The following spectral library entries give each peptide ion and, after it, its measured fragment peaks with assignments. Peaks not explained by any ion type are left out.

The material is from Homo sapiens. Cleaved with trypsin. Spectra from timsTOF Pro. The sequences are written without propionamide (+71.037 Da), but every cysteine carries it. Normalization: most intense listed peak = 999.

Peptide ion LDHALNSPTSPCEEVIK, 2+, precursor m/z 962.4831
-----
366.177 | 21 (b3)
437.218 | 32 (b4)
550.300 | 32 (b5)
558.284 | 42 (b11-H2O++)
664.342 | 52 (b6)
733.368 | 13 (b7-H2O)
751.376 | 59 (b7)
832.881 | 16 (b15++)
888.450 | 11 (y7)
932.448 | 11 (b9-NH3)
949.469 | 19 (b9)
975.487 | 20 (y8)
1036.505 | 13 (b10)
1173.578 | 58 (y10)
1260.599 | 18 (y11)
1374.643 | 12 (y12)
1487.750 | 21 (y13)
1565.710 | 21 (b14)
1695.833 | 94 (y15)
1923.947 | 999 (parent)
-----
Conf.: firm

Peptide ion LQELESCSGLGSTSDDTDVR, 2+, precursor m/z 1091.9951
-----
354.163 | 26 (b3-NH3)
371.194 | 42 (b3)
372.177 | 19 (internal ELE)
389.217 | 17 (y3)
484.277 | 42 (b4)
490.259 | 23 (y4)
500.236 | 34 (internal QELE)
596.303 | 13 (b5-NH3)
605.294 | 43 (y5)
613.319 | 47 (b5)
700.357 | 54 (b6)
720.318 | 19 (y6)
807.353 | 55 (y7)
874.399 | 48 (b7)
908.387 | 30 (y8)
961.427 | 16 (b8)
995.432 | 63 (y9)
1052.464 | 31 (y10)
1114.522 | 12 (b10-NH3)
1222.556 | 87 (y12)
1309.591 | 38 (y13)
1483.619 | 13 (y14)
1570.650 | 15 (y15)
1699.676 | 14 (y16)
2182.979 | 999 (parent)
-----
Conf.: firm